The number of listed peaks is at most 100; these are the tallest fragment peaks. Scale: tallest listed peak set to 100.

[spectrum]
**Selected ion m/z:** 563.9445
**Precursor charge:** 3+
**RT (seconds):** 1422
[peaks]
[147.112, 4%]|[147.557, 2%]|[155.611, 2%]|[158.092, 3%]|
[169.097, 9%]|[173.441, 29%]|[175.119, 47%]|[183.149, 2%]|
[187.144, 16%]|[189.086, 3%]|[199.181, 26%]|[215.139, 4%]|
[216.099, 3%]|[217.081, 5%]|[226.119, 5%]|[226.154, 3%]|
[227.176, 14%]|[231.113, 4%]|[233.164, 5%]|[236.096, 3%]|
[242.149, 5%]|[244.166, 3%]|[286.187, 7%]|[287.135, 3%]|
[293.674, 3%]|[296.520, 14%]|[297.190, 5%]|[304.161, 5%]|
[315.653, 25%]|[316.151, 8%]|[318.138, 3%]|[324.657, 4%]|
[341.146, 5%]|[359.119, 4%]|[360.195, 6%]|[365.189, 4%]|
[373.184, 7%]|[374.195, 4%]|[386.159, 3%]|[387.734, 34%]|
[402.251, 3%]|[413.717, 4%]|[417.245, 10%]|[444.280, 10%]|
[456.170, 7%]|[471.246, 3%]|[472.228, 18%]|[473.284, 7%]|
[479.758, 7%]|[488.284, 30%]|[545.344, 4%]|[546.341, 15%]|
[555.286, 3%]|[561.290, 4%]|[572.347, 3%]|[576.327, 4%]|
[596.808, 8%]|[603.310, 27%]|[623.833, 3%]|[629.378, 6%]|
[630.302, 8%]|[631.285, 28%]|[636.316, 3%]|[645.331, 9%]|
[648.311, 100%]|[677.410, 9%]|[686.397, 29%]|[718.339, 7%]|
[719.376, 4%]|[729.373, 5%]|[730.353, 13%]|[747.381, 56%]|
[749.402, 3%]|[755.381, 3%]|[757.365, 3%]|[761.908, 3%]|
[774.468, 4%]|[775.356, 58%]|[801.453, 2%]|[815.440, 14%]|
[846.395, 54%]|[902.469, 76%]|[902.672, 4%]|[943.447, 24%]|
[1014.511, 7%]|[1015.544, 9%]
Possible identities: {"QFRTDVPAGDDALER": "99%"}
PTMs: none
Theoretical neutral mass: 1688.8118 Da
Explained intensity: 56%
Cleavages seen: 10 of 14
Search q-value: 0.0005
Precursor neutral mass: 1688.812 Da
Residues the ladder does not order: Q1-D5
Matched peaks: {"175.119": "y1", "304.161": "y2", "417.245": "y3", "488.284": "y4", "603.310": "y5", "718.339": "y6", "775.356": "y7", "846.395": "y8", "943.447": "y9", "472.228": "y9 2+", "648.311": "b5", "324.657": "b5 2+", "747.381": "b6", "374.195": "b6 2+", "158.092": "y1-NH3", "287.135": "y2-NH3", "630.302": "b5-H2O", "631.285": "b5-NH3", "315.653": "b5-H2O 2+", "729.373": "b6-H2O", "730.353": "b6-NH3", "365.189": "b6-H2O 2+", "413.717": "b7-H2O 2+", "169.097": "PA internal", "189.086": "TD-CO internal", "217.081": "TD internal", "226.119": "PAG internal", "316.151": "TDV internal", "341.146": "PAGD internal", "359.119": "AGDD internal", "373.184": "RTD internal", "456.170": "PAGDD internal"}

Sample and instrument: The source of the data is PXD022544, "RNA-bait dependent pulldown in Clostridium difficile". This one is from Clostridioides difficile 630. Digestion enzyme: trypsin. Mass spectrometer: Orbitrap Fusion. Fragmentation method: HCD.